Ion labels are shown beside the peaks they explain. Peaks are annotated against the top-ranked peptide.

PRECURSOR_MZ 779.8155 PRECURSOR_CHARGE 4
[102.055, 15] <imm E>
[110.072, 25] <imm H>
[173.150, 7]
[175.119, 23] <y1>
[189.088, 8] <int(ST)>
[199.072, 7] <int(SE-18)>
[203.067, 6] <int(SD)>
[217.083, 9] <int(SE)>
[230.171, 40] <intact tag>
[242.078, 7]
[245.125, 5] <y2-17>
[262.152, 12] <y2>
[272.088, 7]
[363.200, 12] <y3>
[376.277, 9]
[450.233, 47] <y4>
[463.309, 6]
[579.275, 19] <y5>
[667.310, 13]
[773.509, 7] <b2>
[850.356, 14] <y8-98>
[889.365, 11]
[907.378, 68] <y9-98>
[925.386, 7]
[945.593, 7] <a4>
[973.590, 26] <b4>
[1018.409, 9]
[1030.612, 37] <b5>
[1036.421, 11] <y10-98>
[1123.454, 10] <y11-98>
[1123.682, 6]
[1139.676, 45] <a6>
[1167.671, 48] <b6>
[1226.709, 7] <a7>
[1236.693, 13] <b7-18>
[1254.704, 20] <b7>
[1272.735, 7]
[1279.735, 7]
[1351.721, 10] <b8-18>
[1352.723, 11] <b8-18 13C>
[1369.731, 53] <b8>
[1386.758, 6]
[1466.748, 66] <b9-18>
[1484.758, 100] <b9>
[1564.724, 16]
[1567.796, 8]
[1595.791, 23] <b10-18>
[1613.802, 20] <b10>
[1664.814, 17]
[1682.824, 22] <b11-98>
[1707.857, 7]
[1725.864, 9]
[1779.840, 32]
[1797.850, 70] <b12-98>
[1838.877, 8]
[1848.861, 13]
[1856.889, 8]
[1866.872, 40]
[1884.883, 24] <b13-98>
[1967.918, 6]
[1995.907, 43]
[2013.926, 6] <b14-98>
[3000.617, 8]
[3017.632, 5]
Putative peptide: [TMT6plex]-WK[TMT6plex]AEGHSDDES[Phospho]DSEGSDS[Phospho]ESTSR
Confidence: tentative, 60%
Not ruled out: [TMT6plex]-WK[TMT6plex]AEGHSDDES[Phospho]DSEGS[Phospho]DSESTSR - doubtful, 30%
These differ only in where the modification sits.
Species: Homo sapiens

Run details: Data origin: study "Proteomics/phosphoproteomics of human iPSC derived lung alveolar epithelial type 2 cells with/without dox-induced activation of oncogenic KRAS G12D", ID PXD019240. Sample source (organism): Homo sapiens. Recorded for this sample: strain: iPSC line with NKX2-1 GFP and SFTPC tdTomato reporters; material: iPSC-derived alveolar epithelial type 2 cells; genotype: doxycycline-inducible KRAS G12D in AAVS1; extract: phosphopeptide enrichment; tmt mix: doxycycline vs vehicle. Cleaved with trypsin. Note that the instrument was Q Exactive HF-X. Fragment peaks have been charge-reduced to 1+ wherever their charge could be determined.